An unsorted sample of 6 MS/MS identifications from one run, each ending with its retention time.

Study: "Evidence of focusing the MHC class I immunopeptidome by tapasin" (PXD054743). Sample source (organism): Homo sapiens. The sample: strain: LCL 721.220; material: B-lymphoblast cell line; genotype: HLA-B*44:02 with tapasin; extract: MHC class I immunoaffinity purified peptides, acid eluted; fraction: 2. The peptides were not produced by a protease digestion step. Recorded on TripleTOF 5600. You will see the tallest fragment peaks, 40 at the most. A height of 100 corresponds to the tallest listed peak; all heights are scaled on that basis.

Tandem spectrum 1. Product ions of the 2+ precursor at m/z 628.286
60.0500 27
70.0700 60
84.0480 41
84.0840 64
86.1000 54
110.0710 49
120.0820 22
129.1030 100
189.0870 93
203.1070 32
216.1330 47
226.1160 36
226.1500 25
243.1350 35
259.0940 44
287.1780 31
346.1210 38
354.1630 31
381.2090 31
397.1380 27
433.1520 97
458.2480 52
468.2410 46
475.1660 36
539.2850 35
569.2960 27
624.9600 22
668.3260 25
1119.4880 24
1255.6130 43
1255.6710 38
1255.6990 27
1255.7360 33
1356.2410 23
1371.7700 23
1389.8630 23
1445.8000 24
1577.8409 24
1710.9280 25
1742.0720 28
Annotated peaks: 381.2090 -> y3 | 468.2410 -> y4 | 539.2850 -> y5 | 668.3260 -> y6 | 346.1210 -> b3 | 475.1660 -> b4 | 189.0870 -> a2 | 120.0820 -> F immonium
Matches:
1. SEEELEASKSF	99%
Recorded at 34.4 min

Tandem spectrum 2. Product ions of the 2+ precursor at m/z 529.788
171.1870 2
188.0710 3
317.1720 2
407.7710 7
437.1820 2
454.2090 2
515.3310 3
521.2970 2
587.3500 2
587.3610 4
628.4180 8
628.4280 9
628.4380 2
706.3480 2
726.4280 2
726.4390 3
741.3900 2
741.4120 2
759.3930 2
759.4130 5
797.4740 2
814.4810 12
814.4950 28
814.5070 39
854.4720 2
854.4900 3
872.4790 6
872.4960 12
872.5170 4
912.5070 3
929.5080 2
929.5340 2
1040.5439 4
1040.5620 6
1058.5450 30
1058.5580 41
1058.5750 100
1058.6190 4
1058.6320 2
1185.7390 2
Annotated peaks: 587.3610 -> y4 | 814.5070 -> y6 | 929.5340 -> y7 | 741.3900 -> b6 | 854.4900 -> b7 | 726.4390 -> y5-NH3 | 797.4740 -> y6-NH3 | 912.5070 -> y7-NH3 | 454.2090 -> b4-H2O | 1058.5750 -> precursor
Matches:
1. EDARIRLW	99%
Recorded at 42.5 min

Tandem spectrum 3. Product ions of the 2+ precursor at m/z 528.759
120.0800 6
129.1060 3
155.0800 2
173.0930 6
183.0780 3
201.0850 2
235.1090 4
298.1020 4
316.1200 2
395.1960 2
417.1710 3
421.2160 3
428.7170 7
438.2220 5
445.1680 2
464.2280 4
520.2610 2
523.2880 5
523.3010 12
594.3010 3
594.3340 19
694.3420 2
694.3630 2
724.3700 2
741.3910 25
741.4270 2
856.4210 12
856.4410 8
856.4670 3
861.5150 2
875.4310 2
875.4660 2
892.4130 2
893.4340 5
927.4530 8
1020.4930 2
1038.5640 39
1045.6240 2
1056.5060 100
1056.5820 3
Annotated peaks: 395.1960 -> y3 | 523.3010 -> y4 | 594.3340 -> y5 | 741.3910 -> y6 | 856.4410 -> y7 | 428.7170 -> y7++ | 927.4530 -> y8 | 464.2280 -> y8++ | 201.0850 -> b2 | 316.1200 -> b3 | 875.4310 -> b8 | 438.2220 -> b8++ | 724.3700 -> y6-NH3 | 183.0780 -> b2-H2O | 298.1020 -> b3-H2O | 445.1680 -> b4-H2O | 173.0930 -> a2 | 1056.5060 -> precursor | 120.0800 -> F immonium
Matches:
1. EADFAKRGY	99%
Recorded at 31.9 min

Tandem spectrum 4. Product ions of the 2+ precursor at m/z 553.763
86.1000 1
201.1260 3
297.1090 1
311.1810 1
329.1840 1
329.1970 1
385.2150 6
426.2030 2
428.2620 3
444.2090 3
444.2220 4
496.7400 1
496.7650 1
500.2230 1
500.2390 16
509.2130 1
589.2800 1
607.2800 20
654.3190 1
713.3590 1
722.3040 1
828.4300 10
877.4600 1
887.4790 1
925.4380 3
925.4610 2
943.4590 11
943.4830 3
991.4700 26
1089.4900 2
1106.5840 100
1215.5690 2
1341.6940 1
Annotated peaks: 297.1090 -> y2 | 607.2800 -> y5 | 722.3040 -> y6 | 991.4700 -> y8 | 385.2150 -> b3 | 500.2390 -> b4 | 654.3190 -> b6 | 925.4380 -> b8 | 589.2800 -> y5-H2O | 201.1260 -> a2 | 311.1810 -> internal-PGR | 426.2030 -> internal-RDPG
Matches:
1. DLRDPGRDY	99%
Recorded at 33.7 min

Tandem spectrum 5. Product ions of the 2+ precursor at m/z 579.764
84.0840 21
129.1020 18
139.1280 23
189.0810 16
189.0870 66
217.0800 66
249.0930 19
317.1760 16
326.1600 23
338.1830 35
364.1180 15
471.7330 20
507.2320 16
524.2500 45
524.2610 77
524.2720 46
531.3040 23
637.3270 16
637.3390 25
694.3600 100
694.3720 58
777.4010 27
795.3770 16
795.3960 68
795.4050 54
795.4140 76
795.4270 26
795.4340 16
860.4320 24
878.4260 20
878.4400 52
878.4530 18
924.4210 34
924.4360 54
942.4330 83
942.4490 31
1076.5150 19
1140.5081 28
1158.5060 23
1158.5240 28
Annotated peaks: 338.1830 -> y2 | 524.2610 -> y3 | 637.3390 -> y4 | 694.3720 -> y5 | 795.4140 -> y6 | 942.4490 -> y7 | 471.7330 -> y7++ | 217.0800 -> b2 | 364.1180 -> b3 | 507.2320 -> y3-NH3 | 777.4010 -> y6-H2O | 878.4530 -> y7-CH4SO | 924.4360 -> y7-H2O | 189.0870 -> a2 | 1158.5240 -> precursor
Matches:
1. SEM[Oxidation]TGIWRY	99%
Recorded at 41.4 min

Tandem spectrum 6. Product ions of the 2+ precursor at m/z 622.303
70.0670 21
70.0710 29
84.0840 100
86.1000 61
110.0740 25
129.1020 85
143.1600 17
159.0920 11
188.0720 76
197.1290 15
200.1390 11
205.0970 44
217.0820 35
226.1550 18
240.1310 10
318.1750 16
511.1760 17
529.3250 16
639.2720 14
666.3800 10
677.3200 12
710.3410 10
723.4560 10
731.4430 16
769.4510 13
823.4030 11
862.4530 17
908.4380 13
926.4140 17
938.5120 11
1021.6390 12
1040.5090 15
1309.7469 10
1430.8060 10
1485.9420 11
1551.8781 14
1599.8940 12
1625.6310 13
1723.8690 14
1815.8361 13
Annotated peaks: 205.0970 -> y1 | 318.1750 -> y2 | 217.0820 -> b2 | 511.1760 -> b4 | 639.2720 -> b5 | 926.4140 -> b8 | 862.4530 -> y7-H2O | 159.0920 -> W immonium
Matches:
1. SEFM[Oxidation]KSSILW	99%
Recorded at 49.8 min